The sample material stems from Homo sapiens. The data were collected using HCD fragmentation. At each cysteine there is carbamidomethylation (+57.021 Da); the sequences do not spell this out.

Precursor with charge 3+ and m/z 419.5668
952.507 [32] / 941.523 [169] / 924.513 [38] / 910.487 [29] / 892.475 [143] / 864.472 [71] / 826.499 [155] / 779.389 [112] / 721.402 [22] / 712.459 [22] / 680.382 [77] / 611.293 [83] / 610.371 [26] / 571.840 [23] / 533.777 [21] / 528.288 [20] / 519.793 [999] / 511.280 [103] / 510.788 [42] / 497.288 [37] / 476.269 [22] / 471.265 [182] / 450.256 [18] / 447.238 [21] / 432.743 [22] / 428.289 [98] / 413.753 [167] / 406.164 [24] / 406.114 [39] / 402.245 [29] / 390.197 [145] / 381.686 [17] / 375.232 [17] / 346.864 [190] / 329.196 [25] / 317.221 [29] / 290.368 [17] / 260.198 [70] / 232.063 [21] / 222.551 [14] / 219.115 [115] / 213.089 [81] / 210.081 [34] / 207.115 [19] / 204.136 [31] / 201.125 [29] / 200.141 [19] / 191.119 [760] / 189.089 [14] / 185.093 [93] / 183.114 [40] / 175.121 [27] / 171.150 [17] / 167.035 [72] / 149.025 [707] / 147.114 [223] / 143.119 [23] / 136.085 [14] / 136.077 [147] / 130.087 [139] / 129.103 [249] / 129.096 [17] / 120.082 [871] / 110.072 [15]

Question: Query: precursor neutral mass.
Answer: With 1.00728 as the proton mass, (m/z − 1.00728) × 3 = 1255.679 Da.

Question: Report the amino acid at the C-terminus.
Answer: It is lysine (K).

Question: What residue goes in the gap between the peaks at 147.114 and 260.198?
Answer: A difference of 113.084 is observed; it matches leucine or isoleucine (L/I), residue mass 113.084.

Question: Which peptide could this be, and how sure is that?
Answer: AFPDNQRPALK, probability 99%

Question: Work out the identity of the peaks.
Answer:
* 519.793 = y(9)^2
* 120.082 = F immonium
* 191.119 = a(2)
* 129.103 = y(1)-H2O
* 147.114 = y(1)
* 346.864 = y(9)^3
* 471.265 = y(8)^2
* 941.523 = y(8)
* 413.753 = y(7)^2
* 826.499 = y(7)
* 130.087 = y(1)-NH3
* 219.115 = b(2)
* 511.280 = y(9)-NH3^2
* 428.289 = y(4)
* 185.093 = int. PD-CO
* 611.293 = int. PDNQR
* 213.089 = int. PD
* 260.198 = y(2)
* 510.788 = y(9)-H2O^2
* 712.459 = y(6)